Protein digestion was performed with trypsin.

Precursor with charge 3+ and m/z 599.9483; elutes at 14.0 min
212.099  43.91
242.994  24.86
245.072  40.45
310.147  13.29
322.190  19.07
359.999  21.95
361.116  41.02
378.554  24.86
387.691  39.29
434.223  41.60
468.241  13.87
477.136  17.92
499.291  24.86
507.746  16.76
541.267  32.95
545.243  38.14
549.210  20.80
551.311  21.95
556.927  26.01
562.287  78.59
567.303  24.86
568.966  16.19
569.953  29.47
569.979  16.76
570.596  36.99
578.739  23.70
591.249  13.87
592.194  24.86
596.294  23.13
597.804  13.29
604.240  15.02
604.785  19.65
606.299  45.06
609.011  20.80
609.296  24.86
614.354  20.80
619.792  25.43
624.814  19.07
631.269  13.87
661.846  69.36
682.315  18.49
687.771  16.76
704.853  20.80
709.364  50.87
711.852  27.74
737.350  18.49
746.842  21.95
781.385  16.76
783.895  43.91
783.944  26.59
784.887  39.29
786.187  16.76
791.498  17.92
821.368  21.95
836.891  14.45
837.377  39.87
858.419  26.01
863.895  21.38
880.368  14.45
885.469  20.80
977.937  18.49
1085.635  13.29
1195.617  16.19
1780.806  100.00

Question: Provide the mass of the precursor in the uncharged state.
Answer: 1796.823 Da, obtained as 3 × (m/z − 1.00728).

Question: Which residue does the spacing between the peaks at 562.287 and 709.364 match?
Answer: The step is 147.077; phenylalanine (F) has residue mass 147.068 and matches it.

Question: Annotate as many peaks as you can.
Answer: 562.29 = y5; 709.36 = y6; 541.27 = y9++; 597.80 = y10++; 661.85 = y11++; 783.90 = y13++; 863.90 = y14++; 361.12 = b3; 604.24 = b5; 545.24 = b9++

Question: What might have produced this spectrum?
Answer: {"AC[+57.0215]EDKIKEDFQATSR": "very high, 99%"}

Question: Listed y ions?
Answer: y5, y6, y9, y10, y11, y13 and y14.

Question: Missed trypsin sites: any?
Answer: After K5 and K7; 2 in total.

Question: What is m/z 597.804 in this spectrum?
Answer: For m/z 597.804, the assignment is y10++: the last 10 residues (IKEDFQATSR), charge 2+.

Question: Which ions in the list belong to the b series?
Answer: b3, b5 and b9.